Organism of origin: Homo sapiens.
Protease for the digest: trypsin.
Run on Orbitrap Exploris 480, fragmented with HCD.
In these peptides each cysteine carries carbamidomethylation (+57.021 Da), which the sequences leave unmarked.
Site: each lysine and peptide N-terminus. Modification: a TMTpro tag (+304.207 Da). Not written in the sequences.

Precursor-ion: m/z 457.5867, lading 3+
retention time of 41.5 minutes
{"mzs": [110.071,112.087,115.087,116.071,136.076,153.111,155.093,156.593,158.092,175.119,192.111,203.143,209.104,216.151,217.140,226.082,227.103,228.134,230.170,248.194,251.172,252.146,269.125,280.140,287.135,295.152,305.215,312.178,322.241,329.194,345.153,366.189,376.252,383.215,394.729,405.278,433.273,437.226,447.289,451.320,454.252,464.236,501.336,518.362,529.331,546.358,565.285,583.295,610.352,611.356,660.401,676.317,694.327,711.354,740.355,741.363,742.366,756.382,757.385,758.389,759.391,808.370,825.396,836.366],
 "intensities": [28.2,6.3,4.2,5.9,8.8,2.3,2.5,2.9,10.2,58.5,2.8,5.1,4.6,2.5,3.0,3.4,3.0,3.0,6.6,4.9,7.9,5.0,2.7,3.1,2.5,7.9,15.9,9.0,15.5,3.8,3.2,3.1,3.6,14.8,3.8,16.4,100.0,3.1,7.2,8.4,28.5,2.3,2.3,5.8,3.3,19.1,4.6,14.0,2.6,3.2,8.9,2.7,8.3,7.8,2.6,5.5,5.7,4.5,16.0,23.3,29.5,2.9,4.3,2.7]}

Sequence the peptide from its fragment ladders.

A precursor at m/z 457.5867 with charge 3+ means a neutral mass of 1369.738 Da.

Here is the y series, read from the C-terminus and starting from water plus a proton (19.018):
y1 175.119: +156.101 = R
y2 312.178: +137.059 = H
y3 383.215: +71.037 = A
y4 454.252: +71.037 = A
y5 583.295: +129.043 = E
y6 711.354: +128.059 = Q
y7 825.396: +114.042 = N
Last y -> MH+ (whole peptide): 545.35 = perhaps L/I + Q, after taking off the terminal +304.21 (order unknown)

b series | from N-terminus | start H+ (1.007):
b1 433.273: +432.266 = Q with the terminal +304.21
b2 546.358: +113.085 = L/I
b3 660.401: +114.043 = N

matched_peptide = QINQEAAHR; calculated_mass = 1369.739 Da. The masses do not tell L from I, so that choice is not read from the ladders.

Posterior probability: 0.99
Peak identities:
b1	433.273
y1	175.119
y4	454.252
H immonium	110.071
b2	546.358
a1	405.278
intact tag	305.215
y3	383.215
y5	583.295
y1-NH3	158.092
y2	312.178
b3	660.401
y6-NH3	694.327
y2-NH3	295.152
y6	711.354
R-NH3 immonium	112.087
a2	518.362
internal AH	209.104
y5-H2O	565.285
y7	825.396
b2-NH3	529.331
y3-NH3	366.189
internal AAH	280.140
y4-NH3	437.226
internal IN	228.134
y2++	156.593
y7-NH3	808.370
y3++	192.111